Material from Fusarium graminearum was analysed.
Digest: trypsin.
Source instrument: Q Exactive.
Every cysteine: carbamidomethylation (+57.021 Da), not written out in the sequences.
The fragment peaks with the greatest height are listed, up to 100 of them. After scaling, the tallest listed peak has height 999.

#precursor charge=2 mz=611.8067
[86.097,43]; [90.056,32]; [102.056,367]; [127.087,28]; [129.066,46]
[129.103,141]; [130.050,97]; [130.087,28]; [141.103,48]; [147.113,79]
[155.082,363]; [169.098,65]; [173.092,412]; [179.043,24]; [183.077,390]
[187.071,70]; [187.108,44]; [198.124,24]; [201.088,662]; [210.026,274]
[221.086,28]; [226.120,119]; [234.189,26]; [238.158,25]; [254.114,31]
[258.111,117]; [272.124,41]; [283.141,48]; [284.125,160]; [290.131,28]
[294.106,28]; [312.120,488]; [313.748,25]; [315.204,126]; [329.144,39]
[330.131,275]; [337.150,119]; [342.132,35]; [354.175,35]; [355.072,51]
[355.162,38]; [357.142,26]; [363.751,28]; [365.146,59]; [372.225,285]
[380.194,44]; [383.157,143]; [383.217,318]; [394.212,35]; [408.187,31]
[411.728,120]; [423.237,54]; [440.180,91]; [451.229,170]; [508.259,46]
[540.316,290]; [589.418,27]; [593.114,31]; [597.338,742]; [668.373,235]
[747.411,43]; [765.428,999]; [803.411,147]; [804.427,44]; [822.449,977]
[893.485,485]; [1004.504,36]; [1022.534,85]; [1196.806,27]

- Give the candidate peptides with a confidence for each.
  EAEAGPAGPAGPAK (confident, 99%)

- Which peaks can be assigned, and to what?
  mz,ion
147.113,y1
315.204,y3
372.225,y4
540.316,y6
597.338,y7
668.373,y8
765.428,y9
383.217,y9 2+
822.449,y10
411.728,y10 2+
893.485,y11
1022.534,y12
201.088,b2
330.131,b3
129.103,y1-H2O
130.087,y1-NH3
183.077,b2-H2O
312.120,b3-H2O
383.157,b4-H2O
440.180,b5-H2O
102.056,a1
173.092,a2
127.087,internal-GP-CO
129.066,internal-AG
141.103,internal-PA-CO
155.082,internal-GP
169.098,internal-PA
226.120,internal-AGP
254.114,internal-AEA-H2O
258.111,internal-EAG
272.124,internal-AEA
283.141,internal-GPAG
329.144,internal-AEAG
355.162,internal-EAGP
394.212,internal-PAGPA
451.229,internal-PAGPAG

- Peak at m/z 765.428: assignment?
  You are looking at y9 at m/z 765.428, which corresponds to the last 9 residues (PAGPAGPAK), charge 1+.

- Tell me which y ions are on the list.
  y1, y3, y4, y6, y7, y8, y9, y10, y11 and y12.